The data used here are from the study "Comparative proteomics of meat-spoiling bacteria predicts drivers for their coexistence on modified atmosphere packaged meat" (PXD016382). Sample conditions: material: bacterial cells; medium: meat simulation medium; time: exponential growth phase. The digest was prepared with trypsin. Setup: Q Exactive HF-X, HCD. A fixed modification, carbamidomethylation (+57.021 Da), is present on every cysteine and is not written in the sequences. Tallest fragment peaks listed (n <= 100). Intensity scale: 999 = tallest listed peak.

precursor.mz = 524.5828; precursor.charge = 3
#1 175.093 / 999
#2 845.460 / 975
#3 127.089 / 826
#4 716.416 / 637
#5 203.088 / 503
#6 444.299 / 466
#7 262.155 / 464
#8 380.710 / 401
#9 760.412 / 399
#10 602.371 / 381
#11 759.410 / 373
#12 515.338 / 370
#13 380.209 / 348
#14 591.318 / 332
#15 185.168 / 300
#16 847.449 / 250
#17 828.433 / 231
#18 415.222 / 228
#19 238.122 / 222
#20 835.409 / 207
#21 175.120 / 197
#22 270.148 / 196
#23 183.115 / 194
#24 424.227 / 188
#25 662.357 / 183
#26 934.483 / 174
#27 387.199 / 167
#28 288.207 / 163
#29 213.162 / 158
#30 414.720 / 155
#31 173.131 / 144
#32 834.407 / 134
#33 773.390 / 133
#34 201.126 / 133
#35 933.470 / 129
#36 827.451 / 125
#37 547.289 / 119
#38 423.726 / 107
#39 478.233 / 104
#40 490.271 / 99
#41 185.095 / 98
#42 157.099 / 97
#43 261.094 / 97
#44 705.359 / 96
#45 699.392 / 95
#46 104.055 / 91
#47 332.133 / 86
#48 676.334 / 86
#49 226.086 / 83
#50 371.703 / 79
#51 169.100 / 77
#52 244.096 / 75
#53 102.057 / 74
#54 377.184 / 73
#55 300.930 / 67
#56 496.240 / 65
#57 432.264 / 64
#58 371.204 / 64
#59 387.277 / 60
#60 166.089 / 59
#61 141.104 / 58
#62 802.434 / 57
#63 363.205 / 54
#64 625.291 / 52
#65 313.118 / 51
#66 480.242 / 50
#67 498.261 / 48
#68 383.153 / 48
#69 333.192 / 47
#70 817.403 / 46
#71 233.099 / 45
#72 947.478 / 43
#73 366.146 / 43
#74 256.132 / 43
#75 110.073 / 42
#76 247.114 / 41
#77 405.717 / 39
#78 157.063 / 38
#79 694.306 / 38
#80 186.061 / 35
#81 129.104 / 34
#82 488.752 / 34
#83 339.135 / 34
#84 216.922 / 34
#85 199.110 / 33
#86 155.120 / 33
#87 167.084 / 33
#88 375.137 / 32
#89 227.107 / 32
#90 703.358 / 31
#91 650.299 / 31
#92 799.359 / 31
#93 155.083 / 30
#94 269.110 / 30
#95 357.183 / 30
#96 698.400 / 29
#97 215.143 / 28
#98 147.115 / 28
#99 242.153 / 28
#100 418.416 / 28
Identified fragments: 102.06 = imm(E); 104.06 = imm(M); 110.07 = imm(H); 175.12 = y1; 269.11 = b2; 333.19 = y3; 383.15 = b3; 387.20 = y7(2+); 432.26 = y4; 478.23 = b4-H2O; 496.24 = b4; 547.29 = y5; 625.29 = b5; 676.33 = y6; 694.31 = b6-H2O; 773.39 = y7; 799.36 = b7
Candidate: HMNLESSPEDVSAR, fairly high
Monoisotopic mass: 1570.7046 Da | Cleavages seen: 10 of 13 | From protein: Transcription termination factor Rho (rho, A0A2X0QN42) | Taxon: Brochothrix thermosphacta | Order not fixed by the main ion series: H1-M2, S12-A13
Another precursor seems to contribute: AMENSAGVLR [z=2] - 203.09 = b2; 288.21 = y2; 332.13 = b3; 387.28 = y3; 444.30 = y4; 515.34 = y5; 602.37 = y6; 716.42 = y7; 845.46 = y8